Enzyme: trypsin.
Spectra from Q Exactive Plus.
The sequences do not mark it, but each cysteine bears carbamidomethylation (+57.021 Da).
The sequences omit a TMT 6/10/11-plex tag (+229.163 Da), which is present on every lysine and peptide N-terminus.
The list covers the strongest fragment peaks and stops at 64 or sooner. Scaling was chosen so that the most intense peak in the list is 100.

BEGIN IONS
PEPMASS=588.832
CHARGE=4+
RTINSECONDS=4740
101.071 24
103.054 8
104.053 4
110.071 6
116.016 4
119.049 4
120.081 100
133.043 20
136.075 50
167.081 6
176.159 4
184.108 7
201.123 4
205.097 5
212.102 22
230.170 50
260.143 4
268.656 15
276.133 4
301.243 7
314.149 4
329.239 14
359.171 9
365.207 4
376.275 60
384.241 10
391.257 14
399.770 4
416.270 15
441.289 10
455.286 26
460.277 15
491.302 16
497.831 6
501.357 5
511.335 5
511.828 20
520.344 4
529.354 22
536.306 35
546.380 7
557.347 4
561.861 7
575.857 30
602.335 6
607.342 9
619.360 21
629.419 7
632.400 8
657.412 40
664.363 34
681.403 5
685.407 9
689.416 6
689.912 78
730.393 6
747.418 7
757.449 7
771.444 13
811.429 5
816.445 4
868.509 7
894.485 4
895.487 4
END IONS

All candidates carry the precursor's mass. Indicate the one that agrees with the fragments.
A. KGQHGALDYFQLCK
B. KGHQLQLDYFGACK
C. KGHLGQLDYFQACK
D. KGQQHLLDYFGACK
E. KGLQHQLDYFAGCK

KGHQLQLDYFGACK, listed as B. Matched b and y ions by option: 6 for A, 15 for B, 5 for C, 12 for D and 12 for E.

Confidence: 99%
Matched peaks: 376.275 y1; 536.306 y2; 268.656 y2++; 607.342 y3; 664.363 y4; 811.429 y5; 391.257 b3++; 455.286 b4++; 511.828 b5++; 575.857 b6++; 384.241 b6+++; 632.400 b7++; 689.912 b8++; 460.277 b8+++; 771.444 b9++; 260.143 y2-NH3++; 681.403 b8-NH3++; 205.097 internal-FG; 276.133 internal-FGA; 101.071 imm(Q); 110.071 imm(H); 120.081 imm(F); 133.043 imm(C(cam)); 136.075 imm(Y); 230.170 whole tag